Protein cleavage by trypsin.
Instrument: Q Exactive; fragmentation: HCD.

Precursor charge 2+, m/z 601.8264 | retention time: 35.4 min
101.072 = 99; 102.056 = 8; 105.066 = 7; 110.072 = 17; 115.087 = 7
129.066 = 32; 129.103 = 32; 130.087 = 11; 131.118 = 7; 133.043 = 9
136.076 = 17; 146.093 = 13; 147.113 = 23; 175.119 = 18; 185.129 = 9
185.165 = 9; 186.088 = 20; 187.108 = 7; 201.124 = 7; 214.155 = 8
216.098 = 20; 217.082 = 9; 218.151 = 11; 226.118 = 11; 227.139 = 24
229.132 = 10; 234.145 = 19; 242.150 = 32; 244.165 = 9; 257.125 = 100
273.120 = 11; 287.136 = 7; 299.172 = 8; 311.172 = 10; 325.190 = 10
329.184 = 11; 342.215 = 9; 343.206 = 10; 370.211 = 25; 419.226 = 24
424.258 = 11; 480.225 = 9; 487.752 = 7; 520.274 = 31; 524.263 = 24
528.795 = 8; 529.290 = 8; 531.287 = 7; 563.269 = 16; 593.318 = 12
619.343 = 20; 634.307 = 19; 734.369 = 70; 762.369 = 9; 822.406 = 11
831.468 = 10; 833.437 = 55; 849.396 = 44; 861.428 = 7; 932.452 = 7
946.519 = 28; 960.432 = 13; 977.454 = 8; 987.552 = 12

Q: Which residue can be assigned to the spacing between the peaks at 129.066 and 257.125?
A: The gap equals 128.059 and corresponds to glutamine (Q), which has a residue mass of 128.059.

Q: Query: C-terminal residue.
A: Lysine [K].

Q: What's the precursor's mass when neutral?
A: 1201.638 Da, where the mass equals 2 times (m/z − 1.00728).

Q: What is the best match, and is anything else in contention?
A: AGQLVDVTGQSK 99%

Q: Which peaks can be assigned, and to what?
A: 147.113 [y1 +K]; 234.145 [y2 +S]; 419.226 [y4 +GQ]; 520.274 [y5 +T]; 619.343 [y6 +V]; 734.369 [y7 +D]; 833.437 [y8 +V]; 946.519 [y9 +L]; 129.066 [b2 +AG]; 257.125 [b3 +Q]; 370.211 [b4 +L]; 129.103 [y1-18]; 130.087 [y1-17]; 101.072 [a2]; 229.132 [a3]; 342.215 [a4]; 186.088 [int. GQ]; 201.124 [int. VT]; 214.155 [int. QL-28]; 216.098 [int. QS]; 242.150 [int. QL]; 273.120 [int. GQS]; 287.136 [int. TGQ]; 299.172 [int. GQL]

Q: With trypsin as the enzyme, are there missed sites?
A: No.

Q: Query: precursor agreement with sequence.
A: m/z (calc) = 601.8224; error = +6.6 ppm.